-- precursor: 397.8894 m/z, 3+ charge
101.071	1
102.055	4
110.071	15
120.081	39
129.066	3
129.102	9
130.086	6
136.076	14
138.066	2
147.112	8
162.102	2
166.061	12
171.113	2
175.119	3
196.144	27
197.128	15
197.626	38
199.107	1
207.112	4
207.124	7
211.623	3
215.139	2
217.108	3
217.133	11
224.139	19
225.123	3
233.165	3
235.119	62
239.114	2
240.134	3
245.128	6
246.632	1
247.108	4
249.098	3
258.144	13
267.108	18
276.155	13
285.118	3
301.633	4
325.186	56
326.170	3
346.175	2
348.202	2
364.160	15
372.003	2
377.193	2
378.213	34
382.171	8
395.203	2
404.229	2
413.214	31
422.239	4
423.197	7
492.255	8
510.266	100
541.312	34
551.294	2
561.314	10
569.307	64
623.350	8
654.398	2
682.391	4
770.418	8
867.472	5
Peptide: QIT(-18.01)PFLPHEK
Estimated confidence: probable
Molecular formula: C57H86N14O14 | Calculated mass: 1190.6448 Da | Mass error: +1.3 ppm | Matched intensity: 75% | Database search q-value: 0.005 | Source protein: Fetuin-B (hrg.L, A0A1L8G9Z5) | Position in protein: 445-454 | Measured neutral mass: 1190.646 Da | Order not fixed by the main ion series: Q1-T3
Annotated peaks:
a_1: 101.071
Imm-E: 102.055
Imm-H: 110.071
Imm-F: 120.081
y_1-H2O: 129.102
y_1-NH3: 130.086
y_1: 147.112
internal IT(-18.01): 197.128
y_3²⁺: 207.112
internal PH-CO: 207.124
internal PF-CO: 217.133
b_2-H2O: 224.139
b_2-NH3: 225.123
internal PH: 235.119
internal HE-CO: 239.114
internal PF: 245.128
y_4-H2O²⁺: 246.632
internal HE-H2O: 249.098
y_2-H2O: 258.144
internal HE: 267.108
y_2: 276.155
b_3: 325.186
internal LPH: 348.202
internal PHE: 364.160
y_3-H2O: 395.203
b_4-H2O: 404.229
y_3: 413.214
b_4: 422.239
y_4-H2O: 492.255
y_4: 510.266
a_5: 541.312
b_5-H2O: 551.294
b_5: 569.307
y_5: 623.350
a_6: 654.398
b_6: 682.391
y_6: 770.418
y_7: 867.472

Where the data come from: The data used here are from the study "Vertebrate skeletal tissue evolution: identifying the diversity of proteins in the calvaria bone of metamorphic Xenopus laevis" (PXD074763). The sample was sourced from Xenopus laevis. The peptides result from digestion with trypsin. Which instrument? Q Exactive HF-X. Fragment peaks have been charge-reduced to 1+ wherever their charge could be determined.